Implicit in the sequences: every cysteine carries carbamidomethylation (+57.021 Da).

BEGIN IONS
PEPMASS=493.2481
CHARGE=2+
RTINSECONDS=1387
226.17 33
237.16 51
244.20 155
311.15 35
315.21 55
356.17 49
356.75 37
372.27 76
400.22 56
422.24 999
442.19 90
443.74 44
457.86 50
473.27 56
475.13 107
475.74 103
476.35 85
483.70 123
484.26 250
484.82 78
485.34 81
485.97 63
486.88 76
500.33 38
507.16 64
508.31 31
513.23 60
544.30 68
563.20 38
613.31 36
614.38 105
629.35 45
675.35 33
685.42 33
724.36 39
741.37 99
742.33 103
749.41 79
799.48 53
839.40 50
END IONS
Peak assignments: y2-H2O 226.17; y2 244.20; y3 315.21; y8++ 400.22; y9++ 457.86; a5 473.27; y5 485.34; y6 614.38; y7 685.42; b8-H2O 724.36; b8 742.33; y8 799.48; b9 839.40
Candidate: ADNAELGAPK [0.99]
PTMs: none; Molecular formula: C41H68N12O16; Precursor error: -6.1 ppm; Backbone bonds with an ion: 8 of 9; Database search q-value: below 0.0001; From protein: Cyclic nucleotide-binding domain-containing protein (AB1Y20_013911, A0AB34II84); Residues: 30-39; Taxon: Prymnesium parvum

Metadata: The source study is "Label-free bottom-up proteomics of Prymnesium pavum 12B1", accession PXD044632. Source species: Prymnesium parvum. Experimental condition: strain: 12B1; material: lyophilized cell pellet; extract: tryptic peptides (urea/SDS lysate). Proteolysis was carried out with trypsin. Fragmentation was carried out by CID, with Orbitrap Fusion as the instrument. Fragment m/z values are accurate only to about 0.5.